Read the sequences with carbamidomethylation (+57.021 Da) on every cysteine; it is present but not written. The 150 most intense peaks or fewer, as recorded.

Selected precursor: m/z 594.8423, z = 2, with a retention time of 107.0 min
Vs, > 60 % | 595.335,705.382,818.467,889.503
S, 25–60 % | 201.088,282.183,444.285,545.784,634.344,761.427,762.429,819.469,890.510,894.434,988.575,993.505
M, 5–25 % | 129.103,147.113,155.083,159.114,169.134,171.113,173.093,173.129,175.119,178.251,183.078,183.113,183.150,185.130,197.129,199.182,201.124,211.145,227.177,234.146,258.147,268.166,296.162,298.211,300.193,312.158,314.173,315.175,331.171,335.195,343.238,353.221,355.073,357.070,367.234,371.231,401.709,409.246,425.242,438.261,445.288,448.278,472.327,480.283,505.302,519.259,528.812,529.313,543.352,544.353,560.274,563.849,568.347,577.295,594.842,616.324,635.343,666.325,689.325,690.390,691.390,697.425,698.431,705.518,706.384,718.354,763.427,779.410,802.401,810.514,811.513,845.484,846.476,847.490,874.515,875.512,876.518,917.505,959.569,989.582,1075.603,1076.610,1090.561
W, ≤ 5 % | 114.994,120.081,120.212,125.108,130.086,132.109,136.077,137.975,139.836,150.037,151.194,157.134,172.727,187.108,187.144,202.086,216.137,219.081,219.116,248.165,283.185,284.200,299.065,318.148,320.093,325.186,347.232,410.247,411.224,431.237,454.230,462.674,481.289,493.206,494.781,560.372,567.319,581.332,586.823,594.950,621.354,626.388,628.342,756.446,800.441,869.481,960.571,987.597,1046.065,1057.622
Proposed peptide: LSVALAEGLTSK (strong, 90%)
Modifications: none
Elemental formula: C52H93N13O18
Precursor mass error: -5.1 ppm
Intensity explained: 38%
Protein match: Pumilio domain-containing protein 12 (puf-12, Q09622)
Location: 695-706
Measured neutral mass: 1187.670 Da
Fragment assignments: y1 at 147.113, y2 at 234.146, y3 at 335.195, y4 at 448.278, y5 at 505.302, y6 at 634.344, y7 at 705.382, y8 at 818.467, y9 at 889.503, y10 at 988.575, y11 at 1075.603, b2 at 201.124, b3 at 300.193, b4 at 371.231, y1-H2O at 129.103, y1-NH3 at 130.086, y2-H2O at 216.137, b2-H2O at 183.113, b3-H2O at 282.183, b4-H2O at 353.221, a2 at 173.129, a4 at 343.238, int SVA at 258.147, int VAL at 284.200, int LAE-H2O at 296.162, int LAE at 314.173, b3-H2O+i at 283.185, int LAE+i at 315.175, y6+i at 635.343, y7+i at 706.384, y8+i at 819.469, y9+i at 890.510, y10+i at 989.582, y11+i at 1076.610

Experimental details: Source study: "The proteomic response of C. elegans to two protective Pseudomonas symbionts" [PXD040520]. Source species: Caenorhabditis elegans. The sample: material: whole body; genotype: wild type; treatment: Pseudomonas lurida MYb11; time: 12 h post L4 (young adult); medium: peptone-free medium plates. The proteins were cleaved with trypsin. Precursors were fragmented using HCD; instrument: Orbitrap Fusion Lumos.